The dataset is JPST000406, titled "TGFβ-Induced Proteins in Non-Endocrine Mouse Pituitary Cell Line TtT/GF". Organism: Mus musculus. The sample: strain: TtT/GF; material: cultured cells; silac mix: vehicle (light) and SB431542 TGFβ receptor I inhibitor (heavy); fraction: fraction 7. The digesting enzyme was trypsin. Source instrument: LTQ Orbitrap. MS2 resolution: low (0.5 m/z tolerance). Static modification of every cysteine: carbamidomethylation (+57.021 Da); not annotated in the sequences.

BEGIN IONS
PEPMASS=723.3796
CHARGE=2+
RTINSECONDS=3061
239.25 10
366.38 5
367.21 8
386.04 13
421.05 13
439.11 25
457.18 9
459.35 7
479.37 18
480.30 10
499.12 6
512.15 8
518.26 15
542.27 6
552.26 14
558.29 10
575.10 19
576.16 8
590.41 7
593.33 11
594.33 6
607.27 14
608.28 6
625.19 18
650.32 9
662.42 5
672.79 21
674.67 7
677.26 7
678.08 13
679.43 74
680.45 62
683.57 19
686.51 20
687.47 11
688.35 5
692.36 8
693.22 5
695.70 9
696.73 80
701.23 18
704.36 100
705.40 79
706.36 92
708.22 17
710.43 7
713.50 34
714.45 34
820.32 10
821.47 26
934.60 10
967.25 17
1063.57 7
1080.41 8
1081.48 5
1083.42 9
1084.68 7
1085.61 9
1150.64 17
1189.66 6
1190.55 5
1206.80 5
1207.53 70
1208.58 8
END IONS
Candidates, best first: {"THGSEIINDLQGR(+6)": "99%"}
Formula: C53[13C]6H98N20O22 | Monoisotopic mass: 1444.7366 Da | Matched intensity: 26% | Bonds covered: 8 of 12 | Protein match: Rho-associated protein kinase 2 (Rock2, P70336) | Protein's organism: Mus musculus
Fragment assignments: y3 = 366.38; y4 = 479.37; y6 = 708.22; y7 = 821.47; y8 = 934.60; y10 = 1150.64; y11 = 1207.53; y12^2+ = 672.79; b2 = 239.25; b5 = 512.15; b6 = 625.19; b9 = 967.25; b10 = 1080.41; y11-18 = 1189.66; b6-18 = 607.27; a7 = 710.43; p-18^2+ = 714.45; b6-18 isotope = 608.28; b10 isotope = 1081.48